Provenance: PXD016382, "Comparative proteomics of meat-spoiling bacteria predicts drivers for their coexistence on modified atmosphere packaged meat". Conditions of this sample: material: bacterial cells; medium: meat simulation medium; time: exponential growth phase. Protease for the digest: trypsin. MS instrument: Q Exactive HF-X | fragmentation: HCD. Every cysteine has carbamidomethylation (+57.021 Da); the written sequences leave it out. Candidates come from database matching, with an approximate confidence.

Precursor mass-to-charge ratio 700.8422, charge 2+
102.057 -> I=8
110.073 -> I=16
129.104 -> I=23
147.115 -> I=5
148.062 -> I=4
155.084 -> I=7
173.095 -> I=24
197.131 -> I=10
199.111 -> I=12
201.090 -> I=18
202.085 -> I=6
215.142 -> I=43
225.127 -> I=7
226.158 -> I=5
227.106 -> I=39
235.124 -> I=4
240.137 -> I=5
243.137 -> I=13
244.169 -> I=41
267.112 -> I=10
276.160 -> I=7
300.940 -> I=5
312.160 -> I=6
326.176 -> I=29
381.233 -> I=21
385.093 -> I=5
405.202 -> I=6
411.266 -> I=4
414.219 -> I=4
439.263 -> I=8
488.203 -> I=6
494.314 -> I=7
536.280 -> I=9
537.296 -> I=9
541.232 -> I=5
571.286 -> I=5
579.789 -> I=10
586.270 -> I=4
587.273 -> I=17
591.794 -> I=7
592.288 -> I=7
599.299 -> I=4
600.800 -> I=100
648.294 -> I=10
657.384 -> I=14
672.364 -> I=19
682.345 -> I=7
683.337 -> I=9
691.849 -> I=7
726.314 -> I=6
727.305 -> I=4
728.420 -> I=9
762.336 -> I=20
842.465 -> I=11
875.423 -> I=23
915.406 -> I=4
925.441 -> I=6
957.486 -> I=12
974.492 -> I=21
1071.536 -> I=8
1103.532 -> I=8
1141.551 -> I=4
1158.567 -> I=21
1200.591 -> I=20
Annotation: 102.057 [Imm-E]; 148.062 [y(1)]; 173.095 [a(2)]; 201.090 [b(2)]; 276.160 [y(2)]; 326.176 [internal PEV]; 405.202 [y(3)]; 439.263 [internal PEVI]; 591.794 [y(11)-H2O(2+)]; 592.288 [y(11)-NH3(2+)]; 600.800 [y(11)(2+)]; 648.294 [y(6)]; 762.336 [y(7)]; 875.423 [y(8)]; 974.492 [y(9)]; 1103.532 [y(10)]; 1200.591 [y(11)]
Proposed peptide: AEPEVINGGEEKE (99%)
Mods: none
Elemental formula: C58H93N15O25
Precursor mass error: +16.5 ppm
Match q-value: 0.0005
Source protein: Large ribosomal subunit protein bL25 (ctc, A0A1D2L6R4)
Measured neutral mass: 1399.670 Da
Peptide ends: one end was not made by the enzyme